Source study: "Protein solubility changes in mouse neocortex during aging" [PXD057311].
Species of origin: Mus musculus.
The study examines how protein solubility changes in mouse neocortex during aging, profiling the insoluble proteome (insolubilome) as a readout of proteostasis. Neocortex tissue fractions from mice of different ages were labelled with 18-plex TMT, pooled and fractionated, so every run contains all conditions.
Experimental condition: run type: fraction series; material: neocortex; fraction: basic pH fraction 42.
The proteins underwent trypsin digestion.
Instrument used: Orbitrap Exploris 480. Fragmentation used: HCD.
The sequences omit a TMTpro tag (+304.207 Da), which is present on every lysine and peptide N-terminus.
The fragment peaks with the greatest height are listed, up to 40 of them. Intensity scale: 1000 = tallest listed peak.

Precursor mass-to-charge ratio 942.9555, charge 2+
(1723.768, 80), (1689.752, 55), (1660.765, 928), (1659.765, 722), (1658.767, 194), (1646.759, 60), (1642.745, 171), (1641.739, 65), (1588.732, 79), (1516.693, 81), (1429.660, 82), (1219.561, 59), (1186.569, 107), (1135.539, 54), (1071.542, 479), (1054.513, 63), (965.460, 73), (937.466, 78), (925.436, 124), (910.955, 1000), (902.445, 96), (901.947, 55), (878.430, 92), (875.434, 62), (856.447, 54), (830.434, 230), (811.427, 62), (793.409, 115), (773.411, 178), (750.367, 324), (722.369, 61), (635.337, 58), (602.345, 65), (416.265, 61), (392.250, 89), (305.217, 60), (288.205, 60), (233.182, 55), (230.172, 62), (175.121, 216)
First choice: SNEDQSM[Oxidation]GNWQIR (very strong, 99%)
Formula: C71[13C]7H122N22[15N]2O28S
Theoretical neutral mass: 1883.8757 Da
Share of listed intensity explained: 49%
Bonds covered: 10 of 12
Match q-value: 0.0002
From protein: Prelamin-A/C (Lmna, P48678)
Position in protein: 458-470
Taxon: Mus musculus
Peak annotations:
(1723.768, 80) [?], (1689.752, 55) [?], (1660.765, 928) [?], (1659.765, 722) [?], (1658.767, 194) [?], (1646.759, 60) [?], (1642.745, 171) [?], (1641.739, 65) [?], (1588.732, 79) [?], (1516.693, 81) [?], (1429.660, 82) [y12-CH4SO], (1219.561, 59) [b9-CH4SO], (1186.569, 107) [y10-CH4SO], (1135.539, 54) [y9], (1071.542, 479) [y9-CH4SO], (1054.513, 63) [?], (965.460, 73) [b6], (937.466, 78) [a6], (925.436, 124) [?], (910.955, 1000) [precursor-CH4SO++], (902.445, 96) [?], (901.947, 55) [?], (878.430, 92) [b5], (875.434, 62) [?], (856.447, 54) [y7-CH4SO], (830.434, 230) [?], (811.427, 62) [?], (793.409, 115) [?], (773.411, 178) [y6], (750.367, 324) [b4], (722.369, 61) [a4], (635.337, 58) [b3], (602.345, 65) [y4], (416.265, 61) [y3], (392.250, 89) [b1], (305.217, 60) [cleaved tag], (288.205, 60) [y2], (233.182, 55) [?], (230.172, 62) [?], (175.121, 216) [y1]